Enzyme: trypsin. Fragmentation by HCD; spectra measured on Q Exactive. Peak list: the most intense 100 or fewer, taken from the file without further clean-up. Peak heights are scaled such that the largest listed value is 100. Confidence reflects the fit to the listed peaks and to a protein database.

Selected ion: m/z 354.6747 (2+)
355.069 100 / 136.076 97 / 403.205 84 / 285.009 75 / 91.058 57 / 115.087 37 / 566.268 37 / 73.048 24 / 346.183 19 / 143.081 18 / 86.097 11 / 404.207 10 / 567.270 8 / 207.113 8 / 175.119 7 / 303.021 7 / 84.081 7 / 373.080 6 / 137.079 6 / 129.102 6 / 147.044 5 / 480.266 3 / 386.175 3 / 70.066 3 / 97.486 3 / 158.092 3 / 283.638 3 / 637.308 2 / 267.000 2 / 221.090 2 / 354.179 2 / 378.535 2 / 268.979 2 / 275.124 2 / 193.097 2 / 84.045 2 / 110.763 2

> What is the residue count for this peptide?
8 amino acid residues.

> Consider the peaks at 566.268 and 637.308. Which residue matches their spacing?
The interval measures 71.040 and matches alanine (A), residue mass 71.037.

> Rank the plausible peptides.
1) AAYGGGGR (prob. 99%)

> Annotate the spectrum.
175.119,y1+
346.183,y4+
403.205,y5+
566.268,y6+
283.638,y6++
637.308,y7+
143.081,b2+
158.092,y1-NH3+
386.175,y5-NH3+
275.124,y6-NH3++
115.087,a2+
193.097,internal YG-CO
221.090,internal YG
136.076,imm(Y)
137.079,imm(Y) isotope
404.207,y5+ isotope
567.270,y6+ isotope

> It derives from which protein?
Pyruvate carboxylase, mitochondrial (Pc, Q05920), residues 195 to 202; it is shared, with other genes numbering 1.

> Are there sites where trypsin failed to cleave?
Missed sites: 0.